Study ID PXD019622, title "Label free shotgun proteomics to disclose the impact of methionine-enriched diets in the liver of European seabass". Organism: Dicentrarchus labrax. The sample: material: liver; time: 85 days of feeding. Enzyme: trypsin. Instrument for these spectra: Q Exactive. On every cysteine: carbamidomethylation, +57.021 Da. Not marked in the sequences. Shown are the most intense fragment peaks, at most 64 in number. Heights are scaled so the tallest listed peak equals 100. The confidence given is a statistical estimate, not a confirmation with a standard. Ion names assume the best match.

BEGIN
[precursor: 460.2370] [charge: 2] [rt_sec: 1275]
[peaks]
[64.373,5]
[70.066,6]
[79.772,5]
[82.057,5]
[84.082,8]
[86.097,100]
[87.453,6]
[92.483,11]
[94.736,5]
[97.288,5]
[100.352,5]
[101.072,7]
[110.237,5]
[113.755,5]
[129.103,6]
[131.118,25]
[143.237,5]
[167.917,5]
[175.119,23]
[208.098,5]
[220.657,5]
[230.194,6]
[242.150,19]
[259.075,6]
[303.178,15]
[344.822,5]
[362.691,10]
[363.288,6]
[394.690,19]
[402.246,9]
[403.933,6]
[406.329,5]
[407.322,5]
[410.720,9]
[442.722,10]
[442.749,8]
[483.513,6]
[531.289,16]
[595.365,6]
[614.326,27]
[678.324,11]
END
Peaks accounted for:
175.12 → y1+
303.18 → y2+
402.25 → y3+
531.29 → y4+
678.32 → y5+
242.15 → b2+
614.33 → y5-CH4SO+
394.69 → y6-H2O++
86.10 → L/I immonium
101.07 → Q immonium
Peptide call: LQM(+15.99)EVQR
Match probability: 0.99
Modified residues: oxidation on M3
Elemental formula: C37H66N12O13S
Theoretical neutral mass: 918.4593 Da
Bond coverage: 5 of 6
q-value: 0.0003
Source protein: MSP domain-containing protein (A0A8C4H6X6)
Protein positions: 170-176
Order not fixed by the main ion series: L1-Q2